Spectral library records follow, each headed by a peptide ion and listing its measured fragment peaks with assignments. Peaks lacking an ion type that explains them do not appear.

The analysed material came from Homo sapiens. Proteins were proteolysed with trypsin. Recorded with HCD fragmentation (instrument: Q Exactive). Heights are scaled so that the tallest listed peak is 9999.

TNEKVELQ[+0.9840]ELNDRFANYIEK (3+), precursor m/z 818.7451
1) 991.495/9999 y16²⁺
2) 941.962/8842 y15²⁺
3) 129.102/8637 y1-H2O
4) 258.145/6898 y2-H2O
5) 216.098/6870 b2
6) 136.076/5434 Imm-Y
7) 276.155/5377 y2
8) 951.962/5213 b16²⁺
9) 147.113/4967 y1
10) 572.303/4120 b5
11) 1055.544/3982 y17²⁺
12) 345.140/3763 b3
13) 877.441/3423 y14²⁺
14) 130.086/3281 y1-NH3
15) 813.070/2779 prec-NH3³⁺
16) 1033.494/2705 b17²⁺
17) 552.302/2483 y4
18) 1120.066/2163 y18²⁺
19) 820.897/1968 y13²⁺
20) 389.239/1735 y3
21) 932.957/1569 y15-H2O²⁺
22) 328.114/1528 b3-NH3
23) 554.291/1441 b5-H2O
24) 102.055/1390 Imm-E
25) 704.031/1329 y17³⁺
26) 785.059/1314 y19³⁺
27) 701.344/1306 b6
28) 473.235/1265 b4
29) 456.207/1070 b4-NH3
30) 747.379/1060 y12-H2O²⁺
31) 692.355/1059 y11²⁺ M+1
32) 691.856/1036 y11²⁺
33) 982.492/1033 y16-H2O²⁺
34) 1090.035/1000 b18²⁺
35) 812.740/994 prec-H2O³⁺
36) 199.071/993 b2-NH3
37) 120.081/960 Imm-F
38) 244.092/920 internal NE
39) 814.430/917 b7
40) 756.377/895 y12²⁺
41) 229.118/866 internal VE
42) 1154.558/847 b19²⁺
43) 1111.560/836 y18-NH3²⁺
44) 357.213/793 internal EKV
45) 1024.982/753 b17-NH3²⁺
46) 520.778/689 y8²⁺
47) 1047.030/680 y17-NH3²⁺
Estimated confidence: 95%

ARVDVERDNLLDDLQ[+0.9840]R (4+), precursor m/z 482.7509
1) 528.264/9999 b9²⁺
2) 647.298/6484 y5
3) 584.806/5800 b10²⁺
4) 417.245/2215 y3
5) 532.272/2057 y4
6) 471.243/1611 b8²⁺
7) 175.119/1374 y1
8) 304.161/986 y2
9) 514.266/843 y4-H2O
10) 756.374/649 b13²⁺
11) 442.240/636 b4
12) 760.381/587 y6
13) 698.862/571 b12²⁺
14) 629.288/556 y5-H2O
15) 641.348/556 b11²⁺
16) 519.750/345 b9-NH3²⁺
17) 201.124/283 internal VE-CO
18) 229.118/281 internal VE
19) 630.277/273 y5-NH3
20) 576.293/246 b10-NH3²⁺
21) 211.118/245 b2-NH3
22) 231.061/214 internal DD
23) 287.135/209 y2-NH3
24) 670.350/198 b6
25) 344.144/190 internal DVE
26) 102.055/173 Imm-E
27) 742.372/166 y6-H2O
28) 1038.491/151 b9-NH3
29) 158.092/148 y1-NH3
30) 541.308/142 b5
31) 400.217/141 y3-NH3
32) 413.729/121 b7²⁺
33) 243.133/120 internal LQ[+0.9840]
34) 286.150/112 y2-H2O
Estimated confidence: 99%